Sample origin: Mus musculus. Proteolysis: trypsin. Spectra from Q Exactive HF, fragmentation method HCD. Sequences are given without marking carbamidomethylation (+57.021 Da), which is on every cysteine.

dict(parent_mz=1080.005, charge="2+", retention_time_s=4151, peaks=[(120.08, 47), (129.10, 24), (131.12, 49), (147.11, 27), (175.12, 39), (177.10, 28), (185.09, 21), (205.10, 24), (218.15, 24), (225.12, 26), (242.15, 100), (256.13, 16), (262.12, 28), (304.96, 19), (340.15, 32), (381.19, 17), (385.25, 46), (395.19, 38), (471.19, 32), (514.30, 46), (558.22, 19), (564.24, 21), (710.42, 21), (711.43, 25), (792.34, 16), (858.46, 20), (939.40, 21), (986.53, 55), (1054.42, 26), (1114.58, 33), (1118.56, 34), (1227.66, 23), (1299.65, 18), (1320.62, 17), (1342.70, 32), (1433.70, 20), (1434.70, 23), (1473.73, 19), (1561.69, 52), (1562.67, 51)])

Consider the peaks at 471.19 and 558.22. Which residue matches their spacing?
Subtraction gives 87.03, which matches the residue mass of serine (S) (87.03).

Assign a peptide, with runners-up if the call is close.
(-17.03)-QDIMSQMDLQGASEKEPLR, probability 98%

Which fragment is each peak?
y1 175.12, b3 340.15, y3 385.25, b4 471.19, y4 514.30, b5 558.22, y7 858.46, y9 986.53, y10 1114.58, y11 1227.66, y12 1342.70, y13 1473.73

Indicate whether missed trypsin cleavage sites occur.
n = 1; after K15.

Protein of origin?
Outer dynein arm-docking complex subunit 4 (Odad4, Q9D4B2), residues 508 to 526.

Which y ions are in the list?
y1, y3, y4, y7, y9, y10, y11, y12 and y13.

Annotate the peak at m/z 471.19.
Peak m/z 471.19 -> b4: the first 4 residues (QDIM), charge 1+.